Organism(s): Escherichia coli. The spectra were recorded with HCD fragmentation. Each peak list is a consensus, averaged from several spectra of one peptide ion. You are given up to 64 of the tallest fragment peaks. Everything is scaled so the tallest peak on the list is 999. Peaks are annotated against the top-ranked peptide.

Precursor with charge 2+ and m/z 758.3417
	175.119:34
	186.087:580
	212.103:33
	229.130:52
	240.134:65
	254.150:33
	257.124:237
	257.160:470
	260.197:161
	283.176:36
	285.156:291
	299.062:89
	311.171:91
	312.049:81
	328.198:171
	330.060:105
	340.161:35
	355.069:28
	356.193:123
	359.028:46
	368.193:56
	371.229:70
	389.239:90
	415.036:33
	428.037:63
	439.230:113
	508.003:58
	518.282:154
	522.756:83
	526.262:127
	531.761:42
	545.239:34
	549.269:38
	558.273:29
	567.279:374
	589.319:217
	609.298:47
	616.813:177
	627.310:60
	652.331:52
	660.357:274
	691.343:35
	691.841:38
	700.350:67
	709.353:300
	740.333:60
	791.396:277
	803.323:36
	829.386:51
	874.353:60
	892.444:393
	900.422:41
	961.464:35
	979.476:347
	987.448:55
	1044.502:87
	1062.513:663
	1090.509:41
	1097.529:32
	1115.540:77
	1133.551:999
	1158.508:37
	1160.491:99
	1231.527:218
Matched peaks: 260.197 is y2, 389.239 is y3, 518.282 is y4, 589.319 is y5, 660.357 is y6, 791.396 is y7, 892.444 is y8, 979.476 is y9, 1160.491 is y10, 1231.527 is y11, 186.087 is b3, 285.156 is b4, 356.193 is b5, 371.229 is y3-H2O, 961.464 is y9-H2O, 1062.513 is y10-H3PO4, 531.761 is y10-H3PO4^2, 1133.551 is y11-H3PO4, 567.279 is y11-H3PO4^2, 616.813 is y12-H3PO4^2, 652.331 is y13-H3PO4^2, 439.230 is b6-H3PO4, 526.262 is b7-H3PO4, 627.310 is b8-H3PO4, 829.386 is b10-H3PO4, 900.422 is b11-H3PO4, 1158.508 is b13-H3PO4, 257.160 is a4, 328.198 is a5, 709.353 is precursor-H3PO4^2
Proposed peptide: GGAVAT[+79.9663]STMAAEEIK [0.98]
Formula: C59H103N16O26PS
Theoretical neutral mass: 1514.6688 Da
Share of listed intensity explained: 78%
Species: Escherichia coli
Order taken from the database: G1-A3, I14-K15